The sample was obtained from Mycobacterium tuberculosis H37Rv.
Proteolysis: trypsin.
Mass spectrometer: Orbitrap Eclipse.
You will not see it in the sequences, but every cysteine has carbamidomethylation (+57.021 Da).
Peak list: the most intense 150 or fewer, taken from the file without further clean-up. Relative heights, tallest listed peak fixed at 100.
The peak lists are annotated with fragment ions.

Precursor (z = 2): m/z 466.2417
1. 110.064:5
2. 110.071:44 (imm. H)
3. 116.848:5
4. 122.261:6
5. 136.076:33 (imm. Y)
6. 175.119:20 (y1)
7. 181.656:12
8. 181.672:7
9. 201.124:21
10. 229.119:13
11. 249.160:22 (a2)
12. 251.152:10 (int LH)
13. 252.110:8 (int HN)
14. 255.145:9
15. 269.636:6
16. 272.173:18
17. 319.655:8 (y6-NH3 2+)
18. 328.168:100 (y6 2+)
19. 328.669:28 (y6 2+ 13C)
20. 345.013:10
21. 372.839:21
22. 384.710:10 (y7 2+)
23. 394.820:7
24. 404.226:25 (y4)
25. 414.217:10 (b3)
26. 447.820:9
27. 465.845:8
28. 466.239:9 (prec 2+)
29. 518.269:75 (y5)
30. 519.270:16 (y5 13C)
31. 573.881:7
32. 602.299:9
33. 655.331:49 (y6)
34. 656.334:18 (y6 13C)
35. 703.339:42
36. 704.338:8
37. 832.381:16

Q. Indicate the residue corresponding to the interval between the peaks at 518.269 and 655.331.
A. Gap of 137.062 observed, consistent with residue mass 137.059 for histidine (H).

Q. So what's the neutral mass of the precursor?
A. 930.469 Da, calculated as (m/z − 1.00728) × 2.

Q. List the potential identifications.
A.
1) YLHNSAAR: near certain, 99%

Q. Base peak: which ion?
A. The peak at m/z 328.168 is y6 2+: the last 6 residues (HNSAAR), charge 2+.

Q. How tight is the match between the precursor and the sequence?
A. The m/z should be 466.2409 in theory, so the error is +1.8 ppm.

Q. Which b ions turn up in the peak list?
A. b3.

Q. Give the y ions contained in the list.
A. y1, y4, y5, y6 and y7.